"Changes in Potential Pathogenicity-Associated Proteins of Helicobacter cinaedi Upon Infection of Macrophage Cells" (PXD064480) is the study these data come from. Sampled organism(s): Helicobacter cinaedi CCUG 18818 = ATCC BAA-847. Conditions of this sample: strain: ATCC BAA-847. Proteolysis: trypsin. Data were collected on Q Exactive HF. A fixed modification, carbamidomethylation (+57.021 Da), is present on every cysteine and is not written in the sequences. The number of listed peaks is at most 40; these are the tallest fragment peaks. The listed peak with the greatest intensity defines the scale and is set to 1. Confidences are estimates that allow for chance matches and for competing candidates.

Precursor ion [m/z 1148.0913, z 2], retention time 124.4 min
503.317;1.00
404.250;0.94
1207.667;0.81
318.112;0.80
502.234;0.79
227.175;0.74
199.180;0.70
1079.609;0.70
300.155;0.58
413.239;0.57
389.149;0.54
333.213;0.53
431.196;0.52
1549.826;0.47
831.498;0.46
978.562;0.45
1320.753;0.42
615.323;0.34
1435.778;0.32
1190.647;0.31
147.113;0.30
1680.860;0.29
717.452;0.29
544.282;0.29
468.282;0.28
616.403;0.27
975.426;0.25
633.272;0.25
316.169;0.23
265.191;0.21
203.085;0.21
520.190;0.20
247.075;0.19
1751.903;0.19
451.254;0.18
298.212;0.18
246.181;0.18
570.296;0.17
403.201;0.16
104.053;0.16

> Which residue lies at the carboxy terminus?
That is lysine (K).

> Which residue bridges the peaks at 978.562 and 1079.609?
gap=101.047; residue=threonine (T); residue mass=101.048

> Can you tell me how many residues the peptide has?
21 residues.

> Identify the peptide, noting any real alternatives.
- ILADMAMNDIQTFNTIVASVK - 0.99

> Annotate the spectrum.
  147.113 y1
  246.181 y2
  333.213 y3
  404.250 y4
  503.317 y5
  616.403 y6
  717.452 y7
  831.498 y8
  978.562 y9
  1079.609 y10
  1207.667 y11
  1320.753 y12
  1435.778 y13
  1549.826 y14
  1680.860 y15
  1751.903 y16
  227.175 b2
  298.212 b3
  413.239 b4
  544.282 b5
  615.323 b6
  975.426 b9
  1190.647 y11-NH3
  199.180 a2
  203.085 int. MA
  247.075 int. DM
  300.155 int. LAD
  318.112 int. ADM
  389.149 int. ADMA
  431.196 int. LADM
  104.053 imm(M)

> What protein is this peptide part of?
Large ribosomal subunit protein bL20 (rplT, A0AAI8MNN0), residues 93 to 113.

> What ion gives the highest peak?
Ion y5 is the peak at m/z 503.317: the last 5 residues (VASVK), charge 1+.

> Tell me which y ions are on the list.
y1, y2, y3, y4, y5, y6, y7, y8, y9, y10, y11, y12, y13, y14, y15 and y16.